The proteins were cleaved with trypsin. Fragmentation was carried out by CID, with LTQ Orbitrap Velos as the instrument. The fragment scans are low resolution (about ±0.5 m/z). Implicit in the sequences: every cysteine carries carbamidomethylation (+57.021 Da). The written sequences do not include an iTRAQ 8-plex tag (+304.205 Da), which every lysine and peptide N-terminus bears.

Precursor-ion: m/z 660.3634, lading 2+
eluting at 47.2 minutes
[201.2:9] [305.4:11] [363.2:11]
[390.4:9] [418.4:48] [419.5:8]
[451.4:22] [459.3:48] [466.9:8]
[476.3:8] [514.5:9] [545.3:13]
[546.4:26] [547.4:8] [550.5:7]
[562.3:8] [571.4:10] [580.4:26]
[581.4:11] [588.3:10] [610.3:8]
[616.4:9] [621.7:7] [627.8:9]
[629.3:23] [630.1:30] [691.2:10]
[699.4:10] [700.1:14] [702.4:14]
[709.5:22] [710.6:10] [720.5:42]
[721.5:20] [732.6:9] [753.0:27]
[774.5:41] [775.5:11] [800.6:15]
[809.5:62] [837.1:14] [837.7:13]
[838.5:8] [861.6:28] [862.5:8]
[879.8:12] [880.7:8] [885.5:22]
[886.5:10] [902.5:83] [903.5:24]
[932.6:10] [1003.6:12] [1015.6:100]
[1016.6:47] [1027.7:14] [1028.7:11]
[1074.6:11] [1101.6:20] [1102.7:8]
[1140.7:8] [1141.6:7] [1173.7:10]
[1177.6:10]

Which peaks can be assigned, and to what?
459.3 is y5, 588.3 is y6 +E, 774.5 is y8 +DA, 902.5 is y9 +Q, 418.4 is b1 +L, 546.4 is b2 +Q, 732.6 is b4 +DA, 861.6 is b5 +E, 932.6 is b6 +A, 1003.6 is b7 +A, 1074.6 is b8 +A, 571.4 is y6-NH3, 885.5 is y9-NH3, 390.4 is a1, 419.5 is b1 isotope, 547.4 is b2 isotope, 775.5 is y8 isotope, 862.5 is b5 isotope, 886.5 is y9-NH3 isotope, 903.5 is y9 isotope

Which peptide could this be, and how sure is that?
LQDAEAAAAR, 0.99